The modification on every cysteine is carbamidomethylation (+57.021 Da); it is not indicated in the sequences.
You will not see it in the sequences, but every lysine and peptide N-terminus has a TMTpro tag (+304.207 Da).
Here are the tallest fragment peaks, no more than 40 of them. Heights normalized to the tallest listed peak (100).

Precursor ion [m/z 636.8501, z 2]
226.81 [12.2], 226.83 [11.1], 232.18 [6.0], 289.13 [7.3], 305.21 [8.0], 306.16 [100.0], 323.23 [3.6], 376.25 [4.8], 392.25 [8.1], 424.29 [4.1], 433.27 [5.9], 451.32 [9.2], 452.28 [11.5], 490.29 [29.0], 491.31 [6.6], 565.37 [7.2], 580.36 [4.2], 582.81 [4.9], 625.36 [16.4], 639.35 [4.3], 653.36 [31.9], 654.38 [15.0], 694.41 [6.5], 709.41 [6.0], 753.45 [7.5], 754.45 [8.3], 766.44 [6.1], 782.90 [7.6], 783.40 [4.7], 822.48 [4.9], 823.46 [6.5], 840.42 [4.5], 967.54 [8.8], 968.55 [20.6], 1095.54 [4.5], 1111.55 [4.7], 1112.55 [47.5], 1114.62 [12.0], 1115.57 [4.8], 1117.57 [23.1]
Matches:
- SVYVVDMR | confident
PTMs: only the fixed ones; Calculated monoisotopic mass: 1271.6868 Da; Precursor mass error: -0.9 ppm; Share of listed intensity explained: 32%; Neutral mass: 1271.686 Da; Residues the ladder does not order: V5-D6, M7-R8
Ion assignments: 306.16 (y2 +MR), 392.25 (b1 +S), 491.31 (b2 +V), 654.38 (b3 +Y), 753.45 (b4 +V), 967.54 (b6 +VD), 289.13 (y2-NH3), 305.21 (tag ion)

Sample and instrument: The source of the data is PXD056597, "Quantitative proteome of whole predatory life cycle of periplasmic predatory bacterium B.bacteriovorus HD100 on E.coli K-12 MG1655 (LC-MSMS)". Organism(s): Bdellovibrio bacteriovorus HD100. Experimental condition: strain: HD100 and K-12 MG1655; material: cell pellet; genotype: wild type; medium: Ca/HEPES buffer. The proteins underwent trypsin digestion. The instrument was Orbitrap Fusion Lumos.